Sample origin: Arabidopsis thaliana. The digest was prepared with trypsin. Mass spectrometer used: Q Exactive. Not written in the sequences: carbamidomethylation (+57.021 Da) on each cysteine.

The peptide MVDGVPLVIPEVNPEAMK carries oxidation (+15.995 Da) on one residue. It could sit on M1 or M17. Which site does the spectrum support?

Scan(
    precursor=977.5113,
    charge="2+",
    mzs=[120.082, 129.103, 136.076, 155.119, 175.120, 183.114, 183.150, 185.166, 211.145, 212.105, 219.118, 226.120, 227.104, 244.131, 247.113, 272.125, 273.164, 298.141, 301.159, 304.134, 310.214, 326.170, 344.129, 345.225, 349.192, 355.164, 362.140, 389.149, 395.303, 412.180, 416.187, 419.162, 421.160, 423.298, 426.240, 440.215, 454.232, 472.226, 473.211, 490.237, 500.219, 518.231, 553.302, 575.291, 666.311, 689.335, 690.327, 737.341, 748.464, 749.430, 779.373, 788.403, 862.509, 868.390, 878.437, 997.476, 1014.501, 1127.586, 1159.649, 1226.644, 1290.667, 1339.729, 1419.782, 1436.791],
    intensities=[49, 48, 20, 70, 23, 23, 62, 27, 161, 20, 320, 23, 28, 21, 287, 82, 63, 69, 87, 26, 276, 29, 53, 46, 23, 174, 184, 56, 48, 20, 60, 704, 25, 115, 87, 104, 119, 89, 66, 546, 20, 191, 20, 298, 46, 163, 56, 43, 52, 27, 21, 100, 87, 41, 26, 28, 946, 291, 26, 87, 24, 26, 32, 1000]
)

Looking at b4 at 419.162, y9 at 1014.501 and y13 at 1436.791, the match is with M1, not with M17. The residue carrying it is M1: M[Oxidation]VDGVPLVIPEVNPEAMK.

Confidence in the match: 99%
Fragment matches: {"349.192": "y3", "575.291": "y5", "689.335": "y6", "788.403": "y7", "1014.501": "y9", "1127.586": "y10", "1226.644": "y11", "1339.729": "y12", "1436.791": "y13", "247.113": "b2", "362.140": "b3", "419.162": "b4", "518.231": "b5", "129.103": "y1-H2O", "997.476": "y9-NH3", "1419.782": "y13-NH3", "183.114": "b2-CH4SO", "298.141": "b3-CH4SO", "344.129": "b3-H2O", "355.164": "b4-CH4SO", "454.232": "b5-CH4SO", "500.219": "b5-H2O", "219.118": "a2", "490.237": "a5", "183.150": "internal PL-CO", "211.145": "internal PL", "212.105": "internal NP", "227.104": "internal PE", "272.125": "internal VDG", "310.214": "internal VPL", "423.298": "internal PLVI", "440.215": "internal PEVN", "666.311": "internal PEVNPE"}